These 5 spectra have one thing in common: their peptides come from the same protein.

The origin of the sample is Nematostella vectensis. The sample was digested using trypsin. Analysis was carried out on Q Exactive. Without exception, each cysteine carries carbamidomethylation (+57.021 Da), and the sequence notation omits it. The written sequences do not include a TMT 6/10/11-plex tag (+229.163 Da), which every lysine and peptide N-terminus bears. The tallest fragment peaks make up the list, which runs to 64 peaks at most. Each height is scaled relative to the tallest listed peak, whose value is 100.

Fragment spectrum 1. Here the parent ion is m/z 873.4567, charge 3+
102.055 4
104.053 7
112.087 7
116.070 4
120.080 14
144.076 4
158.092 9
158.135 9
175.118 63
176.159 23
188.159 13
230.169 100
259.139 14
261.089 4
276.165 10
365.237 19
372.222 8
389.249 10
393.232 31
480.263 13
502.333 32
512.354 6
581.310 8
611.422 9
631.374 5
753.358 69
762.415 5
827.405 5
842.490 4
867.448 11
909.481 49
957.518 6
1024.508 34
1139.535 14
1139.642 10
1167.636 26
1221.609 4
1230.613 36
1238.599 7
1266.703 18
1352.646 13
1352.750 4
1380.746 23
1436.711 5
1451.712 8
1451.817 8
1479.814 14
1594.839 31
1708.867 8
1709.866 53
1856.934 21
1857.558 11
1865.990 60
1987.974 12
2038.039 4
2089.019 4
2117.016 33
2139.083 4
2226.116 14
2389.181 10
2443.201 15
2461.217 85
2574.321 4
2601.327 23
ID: YSTGDGKVNVDDFMEILTR
Confidence: almost certain, 99%
Also possible: none found
Marked peaks: 230.169 (tag ion), 753.358 (b5), 175.118 (y1), 1865.990 (y14), 1709.866 (b12), 909.481 (y7), 1024.508 (y8), 2117.016 (b15), 502.333 (y4), 393.232 (b1), 1594.839 (b11), 1167.636 (b7), 1380.746 (b9), 1856.934 (b13), 365.237 (a1), 1266.703 (b8), 1479.814 (b10), 1139.535 (y9), 120.080 (imm(F)), 259.139 (y2-NH3), 2226.116 (y18), 480.263 (b2), 1352.646 (y11), 1987.974 (b14), 867.448 (prec-H2O(3+)), 389.249 (y3), 1139.642 (a7), 276.165 (y2), 158.092 (y1-NH3), 1451.817 (a10), 1451.712 (y12), 372.222 (y3-NH3), 581.310 (b3), 104.053 (imm(M)), 112.087 (imm(R-NH3)), 1238.599 (y10), 762.415 (y6), 631.374 (y5), 261.089 (internal ME), 2038.039 (y16), 2139.083 (y17), 102.055 (imm(E)), 2089.019 (a15), 1352.750 (a9)

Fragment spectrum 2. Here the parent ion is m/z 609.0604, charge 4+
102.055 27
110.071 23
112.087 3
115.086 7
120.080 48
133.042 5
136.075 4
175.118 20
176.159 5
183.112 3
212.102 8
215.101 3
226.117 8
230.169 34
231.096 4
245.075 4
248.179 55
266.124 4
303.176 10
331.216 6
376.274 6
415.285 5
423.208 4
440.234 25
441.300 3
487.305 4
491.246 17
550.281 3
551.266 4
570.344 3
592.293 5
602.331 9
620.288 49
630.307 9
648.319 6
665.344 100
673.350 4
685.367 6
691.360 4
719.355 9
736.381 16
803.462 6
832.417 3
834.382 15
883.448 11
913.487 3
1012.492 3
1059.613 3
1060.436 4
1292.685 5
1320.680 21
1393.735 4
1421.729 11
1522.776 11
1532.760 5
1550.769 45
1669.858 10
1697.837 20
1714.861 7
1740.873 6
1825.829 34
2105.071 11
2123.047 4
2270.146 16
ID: TCEVDEKTEFAPQHQR
Confidence: almost certain, 99%
Also possible: none found
Marked peaks: 665.344 (y5), 620.288 (b3), 120.080 (imm(F)), 1550.769 (b9), 230.169 (tag ion), 102.055 (imm(E)), 440.234 (y3), 110.071 (imm(H)), 1320.680 (b7), 1697.837 (b10), 175.118 (y1), 491.246 (b2), 736.381 (y6), 834.382 (b5), 883.448 (y7), 1421.729 (b8), 1522.776 (a9), 303.176 (y2), 719.355 (b4), 602.331 (internal DEK), 226.117 (internal PQ), 1714.861 (y12), 648.319 (y5-NH3), 331.216 (b1), 592.293 (a3), 1292.685 (a7), 1532.760 (b9-H2O), 133.042 (imm(C(cam))), 231.096 (internal TE), 551.266 (y4-NH3), 1393.735 (a8), 487.305 (internal EK), 266.124 (internal QH), 423.208 (y3-NH3), 245.075 (internal DE), 691.360 (a4), 550.281 (y4-H2O), 215.101 (internal VD), 112.087 (imm(R-NH3)), 1012.492 (y8)

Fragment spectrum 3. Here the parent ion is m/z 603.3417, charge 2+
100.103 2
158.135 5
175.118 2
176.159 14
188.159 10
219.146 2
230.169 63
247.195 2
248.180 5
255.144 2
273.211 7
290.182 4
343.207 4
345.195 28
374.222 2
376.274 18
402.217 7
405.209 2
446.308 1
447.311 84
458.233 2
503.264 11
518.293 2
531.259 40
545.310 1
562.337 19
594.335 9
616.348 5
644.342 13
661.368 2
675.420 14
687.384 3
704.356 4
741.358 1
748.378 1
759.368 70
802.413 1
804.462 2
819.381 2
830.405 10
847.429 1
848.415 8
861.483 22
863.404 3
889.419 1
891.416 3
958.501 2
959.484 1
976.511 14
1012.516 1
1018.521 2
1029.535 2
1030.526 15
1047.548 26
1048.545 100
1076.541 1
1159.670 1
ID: DGEIDAK
Confidence: almost certain, 99%
Also possible: none found
Marked peaks: 447.311 (y2), 759.368 (b5), 230.169 (tag ion), 531.259 (b3), 345.195 (b1), 861.483 (y6), 562.337 (y3), 376.274 (y1), 675.420 (y4), 644.342 (b4), 503.264 (a3), 830.405 (b6), 594.335 (prec-H2O(2+)), 402.217 (b2), 616.348 (a4), 804.462 (y5), 374.222 (a2), 545.310 (y3-NH3), 741.358 (b5-H2O), 802.413 (a6)

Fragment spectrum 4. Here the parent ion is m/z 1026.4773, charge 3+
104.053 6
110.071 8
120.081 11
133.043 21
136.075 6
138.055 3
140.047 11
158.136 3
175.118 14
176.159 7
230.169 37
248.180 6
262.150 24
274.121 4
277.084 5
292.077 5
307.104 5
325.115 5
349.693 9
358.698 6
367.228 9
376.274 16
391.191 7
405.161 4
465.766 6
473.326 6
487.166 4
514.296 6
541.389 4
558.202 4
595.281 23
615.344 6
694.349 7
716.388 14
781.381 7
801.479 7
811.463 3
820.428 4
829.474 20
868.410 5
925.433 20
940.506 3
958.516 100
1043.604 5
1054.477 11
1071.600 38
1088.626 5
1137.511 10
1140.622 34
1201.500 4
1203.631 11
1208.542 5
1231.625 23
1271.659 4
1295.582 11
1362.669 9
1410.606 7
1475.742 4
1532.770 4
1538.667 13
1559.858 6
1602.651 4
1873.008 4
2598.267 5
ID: HFTTLEICMLGADSAM[+15.9949]EGSSVGFESR
Confidence: almost certain, 99%
Also possible: none found
Marked peaks: 958.516 (b6), 1071.600 (b7), 230.169 (tag ion), 262.150 (y2), 595.281 (y5), 1231.625 (b8), 133.043 (imm(C(cam))), 829.474 (b5), 925.433 (y9), 716.388 (b4), 175.118 (y1), 1538.667 (y16-CH4SO), 1054.477 (y10), 1203.631 (a8), 1295.582 (y13-CH4SO), 120.081 (imm(F)), 1137.511 (y11-CH4SO), 349.693 (b4-H2O(2+)), 367.228 (b1), 1362.669 (b9), 110.071 (imm(H)), 781.381 (y7), 694.349 (y6), 801.479 (a5), 391.191 (y3), 1410.606 (y14-CH4SO), 615.344 (b3), 358.698 (b4(2+)), 514.296 (b2), 104.053 (imm(M)), 868.410 (y8), 292.077 (internal CM), 1208.542 (y12-CH4SO), 277.084 (internal M[+15.9949]E), 1043.604 (a7), 1602.651 (y16), 1475.742 (b10), 1532.770 (b11), 1201.500 (y11), 405.161 (internal ICM), 274.121 (internal IC), 811.463 (b5-H2O), 940.506 (b6-H2O)

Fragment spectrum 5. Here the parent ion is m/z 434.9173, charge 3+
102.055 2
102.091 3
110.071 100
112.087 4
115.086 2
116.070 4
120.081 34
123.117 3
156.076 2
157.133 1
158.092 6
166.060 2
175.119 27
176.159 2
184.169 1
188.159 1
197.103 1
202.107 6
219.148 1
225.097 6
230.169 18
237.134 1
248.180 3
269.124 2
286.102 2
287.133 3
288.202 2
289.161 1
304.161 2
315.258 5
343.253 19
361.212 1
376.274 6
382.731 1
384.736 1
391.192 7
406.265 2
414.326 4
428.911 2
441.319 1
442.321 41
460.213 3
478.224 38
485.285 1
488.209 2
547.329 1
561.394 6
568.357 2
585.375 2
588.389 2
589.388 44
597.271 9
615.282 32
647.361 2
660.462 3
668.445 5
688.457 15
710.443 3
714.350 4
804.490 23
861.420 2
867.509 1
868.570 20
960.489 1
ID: LVFVHSSER
Confidence: almost certain, 99%
Also possible: none found
Marked peaks: 110.071 (imm(H)), 589.388 (b3), 442.321 (b2), 478.224 (y4), 120.081 (imm(F)), 615.282 (y5), 175.119 (y1), 343.253 (b1), 230.169 (tag ion), 688.457 (b4), 597.271 (y5-H2O), 391.192 (y3), 561.394 (a3), 158.092 (y1-NH3), 225.097 (internal HS), 315.258 (a1), 414.326 (a2), 714.350 (y6), 112.087 (imm(R-NH3)), 660.462 (a4), 460.213 (y4-H2O), 287.133 (y2-NH3), 102.055 (imm(E)), 428.911 (prec-H2O(3+)), 861.420 (y7), 304.161 (y2), 960.489 (y8), 237.134 (internal VH), 197.103 (internal HS-CO)

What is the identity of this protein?
Uncharacterized protein (NEMVEDRAFT_v1g243450, A7S7W7).

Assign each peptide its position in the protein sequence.
LVFVHSSER (137-145), HFTTLEICMLGADSAMEGSSVGFESR (312-337), TCEVDEKTEFAPQHQR (482-497), DGEIDAK (524-530), YSTGDGKVNVDDFMEILTR (627-645).

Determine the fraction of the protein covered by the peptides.
77 of the 678 residues, or 11%.